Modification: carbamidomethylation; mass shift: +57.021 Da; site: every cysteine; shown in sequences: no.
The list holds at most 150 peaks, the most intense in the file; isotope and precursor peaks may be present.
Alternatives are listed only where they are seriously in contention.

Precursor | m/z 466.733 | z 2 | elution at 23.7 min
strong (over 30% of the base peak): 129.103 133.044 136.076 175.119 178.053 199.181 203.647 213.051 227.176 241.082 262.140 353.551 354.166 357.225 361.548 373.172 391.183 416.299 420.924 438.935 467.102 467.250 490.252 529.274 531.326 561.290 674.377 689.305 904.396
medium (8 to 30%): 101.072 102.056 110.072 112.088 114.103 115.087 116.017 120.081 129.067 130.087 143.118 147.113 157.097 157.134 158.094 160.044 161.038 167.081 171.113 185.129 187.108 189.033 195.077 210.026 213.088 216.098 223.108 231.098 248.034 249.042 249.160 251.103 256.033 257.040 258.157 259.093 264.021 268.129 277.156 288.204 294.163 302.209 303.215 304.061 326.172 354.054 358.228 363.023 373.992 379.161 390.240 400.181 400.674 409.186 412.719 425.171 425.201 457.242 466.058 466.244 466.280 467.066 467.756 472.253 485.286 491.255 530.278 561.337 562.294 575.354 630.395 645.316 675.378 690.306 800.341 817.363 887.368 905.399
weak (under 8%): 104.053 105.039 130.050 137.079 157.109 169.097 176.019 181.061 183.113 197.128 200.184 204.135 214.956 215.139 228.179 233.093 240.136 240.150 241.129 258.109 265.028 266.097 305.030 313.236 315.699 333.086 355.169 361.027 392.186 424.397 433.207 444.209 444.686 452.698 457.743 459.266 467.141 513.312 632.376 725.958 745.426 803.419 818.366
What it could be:
  EELAVEDK: 99%
Formula: C39H65N9O17
Theoretical neutral mass: 931.4498 Da
Matched intensity: 23%
Backbone bonds with an ion: 7 of 7
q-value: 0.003
Species: Homo sapiens
Precursor neutral mass: 931.451 Da
Assigned peaks: 102.056 -> a1, 129.103 -> y1-18, 130.087 -> y1-17, 147.113 -> y1, 231.098 -> a2, 241.082 -> b2-18, 259.093 -> b2, 262.140 -> y2, 354.166 -> b3-18, 355.169 -> b3-18 iso1, 373.172 -> y3-18, 391.183 -> y3, 392.186 -> y3 iso1, 425.201 -> b4-18, 490.252 -> y4, 491.255 -> y4 iso1, 561.290 -> y5, 562.294 -> y5 iso1, 674.377 -> y6, 675.378 -> y6 iso1, 803.419 -> y7

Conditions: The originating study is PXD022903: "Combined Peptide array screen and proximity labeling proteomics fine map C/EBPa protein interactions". Species: Homo sapiens. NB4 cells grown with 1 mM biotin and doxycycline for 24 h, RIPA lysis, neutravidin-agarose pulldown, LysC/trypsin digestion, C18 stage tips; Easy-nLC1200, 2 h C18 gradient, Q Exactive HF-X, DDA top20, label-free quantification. Sample details: strain: NB4; material: cells; extract: neutravidin pulldown of biotinylated proteins; method: BioID, label-free DDA, Q Exactive HF-X. Cleaved with trypsin. The technique used to fragment the peptides was HCD.